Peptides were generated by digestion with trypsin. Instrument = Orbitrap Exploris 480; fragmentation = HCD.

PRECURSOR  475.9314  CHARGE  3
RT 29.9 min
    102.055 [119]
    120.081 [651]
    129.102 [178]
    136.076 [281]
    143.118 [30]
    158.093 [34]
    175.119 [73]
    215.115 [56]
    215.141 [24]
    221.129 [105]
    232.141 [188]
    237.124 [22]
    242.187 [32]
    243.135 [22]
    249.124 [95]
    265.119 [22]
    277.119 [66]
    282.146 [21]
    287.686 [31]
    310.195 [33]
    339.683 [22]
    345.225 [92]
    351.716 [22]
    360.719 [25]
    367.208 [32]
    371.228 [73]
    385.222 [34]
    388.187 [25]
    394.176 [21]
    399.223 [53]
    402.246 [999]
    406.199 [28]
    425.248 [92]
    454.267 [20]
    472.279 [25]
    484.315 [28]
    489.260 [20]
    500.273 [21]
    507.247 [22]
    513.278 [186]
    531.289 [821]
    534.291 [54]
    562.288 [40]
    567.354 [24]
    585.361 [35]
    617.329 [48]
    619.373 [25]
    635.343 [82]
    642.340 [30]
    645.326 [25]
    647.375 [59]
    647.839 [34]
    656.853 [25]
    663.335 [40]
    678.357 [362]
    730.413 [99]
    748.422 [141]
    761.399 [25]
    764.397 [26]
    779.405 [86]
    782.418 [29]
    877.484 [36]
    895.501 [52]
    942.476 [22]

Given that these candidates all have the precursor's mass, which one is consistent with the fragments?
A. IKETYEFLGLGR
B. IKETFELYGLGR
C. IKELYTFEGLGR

The answer is C. b and y ions that find a matching peak: 10 for A, 8 for B and 16 for C.

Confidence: confident
Interpreted peaks:
mz,ion
402.246,y4
531.289,y5
120.081,imm F
678.357,y6
136.076,imm Y
232.141,y2
513.278,y5-H2O
748.422,b6
102.055,imm E
221.129,internal-TF-CO
730.413,b6-H2O
249.124,internal-TF
345.225,y3
779.405,y7
371.228,b3
175.119,y1
277.119,internal-FE
647.375,b5
215.115,y2-NH3
534.291,internal-KELY
895.501,b7
617.329,b11-H2O^2+
877.484,b7-H2O
158.093,y1-NH3
647.839,y11-H2O^2+
385.222,y4-NH3
242.187,b2
484.315,b4
406.199,internal-ELY
656.853,y11^2+
761.399,y7-H2O
388.187,internal-ELY-H2O
215.141,internal-EL-CO
265.119,internal-YT
942.476,y8
237.124,internal-YT-CO
243.135,internal-EL
507.247,internal-ELYT
339.683,y6^2+